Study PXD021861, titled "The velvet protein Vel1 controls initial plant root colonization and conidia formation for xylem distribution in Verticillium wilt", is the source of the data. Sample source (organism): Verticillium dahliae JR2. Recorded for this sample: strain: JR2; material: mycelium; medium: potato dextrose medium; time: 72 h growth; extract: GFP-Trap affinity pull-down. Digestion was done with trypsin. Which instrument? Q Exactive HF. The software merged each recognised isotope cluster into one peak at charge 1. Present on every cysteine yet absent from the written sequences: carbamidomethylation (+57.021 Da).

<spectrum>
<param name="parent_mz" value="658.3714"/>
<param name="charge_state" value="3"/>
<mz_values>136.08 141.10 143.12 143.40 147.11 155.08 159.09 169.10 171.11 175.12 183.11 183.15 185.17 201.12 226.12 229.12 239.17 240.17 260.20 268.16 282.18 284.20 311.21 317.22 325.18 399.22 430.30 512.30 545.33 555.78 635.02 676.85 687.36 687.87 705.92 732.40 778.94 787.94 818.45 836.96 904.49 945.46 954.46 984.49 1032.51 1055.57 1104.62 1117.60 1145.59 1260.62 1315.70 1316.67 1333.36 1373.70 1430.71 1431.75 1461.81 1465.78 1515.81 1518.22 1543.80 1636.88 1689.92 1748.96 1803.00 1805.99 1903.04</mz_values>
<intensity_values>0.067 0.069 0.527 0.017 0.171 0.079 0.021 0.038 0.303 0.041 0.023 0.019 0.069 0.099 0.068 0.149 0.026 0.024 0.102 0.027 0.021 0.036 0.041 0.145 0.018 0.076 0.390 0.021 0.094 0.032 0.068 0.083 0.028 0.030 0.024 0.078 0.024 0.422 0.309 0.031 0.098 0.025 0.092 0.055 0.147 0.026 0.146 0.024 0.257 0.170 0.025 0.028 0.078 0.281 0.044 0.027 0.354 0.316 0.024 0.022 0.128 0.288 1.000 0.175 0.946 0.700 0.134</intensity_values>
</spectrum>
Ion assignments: 147.11: y1 | 260.20: y2 | 317.22: y3 | 430.30: y4 | 545.33: y5 | 1104.62: y10 | 1461.81: y13 | 787.94: y14++ | 1689.92: y15 | 1803.00: y16 | 171.11: b2 | 284.20: b3 | 399.22: b4 | 512.30: b5 | 1315.70: b12 | 1543.80: b14 | 778.94: y14-H2O++ | 836.96: y15-NH3++ | 143.12: a2 | 1515.81: a14 | 183.11: int. LS-H2O | 201.12: int. LS | 229.12: int. ID | 136.08: Imm-Y
Sequences that fit:
- AVIDLSNRPYSVIDLGLK (almost certain, 99%)
Mods: none
Formula: C89H149N23O27
Theoretical neutral mass: 1972.0993 Da
Precursor error: -3.5 ppm
Intensity explained: 56%
Bonds covered: 11 of 17
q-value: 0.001
Organism: Verticillium dahliae
Residues the ladder does not order: A1-V2, S6-R8, P9-V12